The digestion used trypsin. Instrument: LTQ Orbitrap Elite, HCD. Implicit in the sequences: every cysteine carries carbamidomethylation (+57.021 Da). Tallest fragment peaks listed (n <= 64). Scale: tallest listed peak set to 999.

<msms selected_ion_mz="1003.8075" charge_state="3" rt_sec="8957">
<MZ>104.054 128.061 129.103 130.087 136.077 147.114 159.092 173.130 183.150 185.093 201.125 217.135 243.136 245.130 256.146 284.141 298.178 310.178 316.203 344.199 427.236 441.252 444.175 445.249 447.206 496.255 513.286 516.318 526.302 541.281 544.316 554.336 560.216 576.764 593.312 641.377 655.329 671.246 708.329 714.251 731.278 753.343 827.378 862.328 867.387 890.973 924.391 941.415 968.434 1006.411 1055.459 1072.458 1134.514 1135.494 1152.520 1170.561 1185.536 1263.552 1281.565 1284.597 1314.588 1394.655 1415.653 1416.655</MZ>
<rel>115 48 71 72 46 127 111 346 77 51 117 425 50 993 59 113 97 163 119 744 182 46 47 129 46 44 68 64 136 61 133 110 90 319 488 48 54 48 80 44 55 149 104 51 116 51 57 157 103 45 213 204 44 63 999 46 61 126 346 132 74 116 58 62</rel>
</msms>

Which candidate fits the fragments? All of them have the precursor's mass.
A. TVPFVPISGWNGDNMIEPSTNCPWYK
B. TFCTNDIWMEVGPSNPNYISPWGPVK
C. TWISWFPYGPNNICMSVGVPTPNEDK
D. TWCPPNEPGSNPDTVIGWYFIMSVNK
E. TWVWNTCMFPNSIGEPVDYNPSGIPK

A fits best.

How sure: 99%
Marked peaks: 147.114 [y1] | 310.178 [y2] | 496.255 [y3] | 593.312 [y4] | 753.343 [y5] | 867.387 [y6] | 968.434 [y7] | 1055.459 [y8] | 1152.520 [y9] | 576.764 [y9(2+)] | 1281.565 [y10] | 1394.655 [y11] | 201.125 [b2] | 298.178 [b3] | 445.249 [b4] | 544.316 [b5] | 129.103 [y1-H2O] | 130.087 [y1-NH3] | 1134.514 [y9-H2O] | 1135.494 [y9-NH3] | 1263.552 [y10-H2O] | 427.236 [b4-H2O] | 526.302 [b5-H2O] | 173.130 [a2] | 516.318 [a5] | 185.093 [PS internal] | 217.135 [PF-CO internal] | 243.136 [IE internal] | 245.130 [PF internal] | 256.146 [PW-CO internal] | 284.141 [PW internal] | 344.199 [VPF internal] | 441.252 [PFVP internal] | 444.175 [CPW internal] | 447.206 [PWY internal] | 541.281 [PISGW internal] | 554.336 [PFVPI internal] | 560.216 [PSTNC internal] | 104.054 [Imm-M] | 136.077 [Imm-Y] | 159.092 [Imm-W]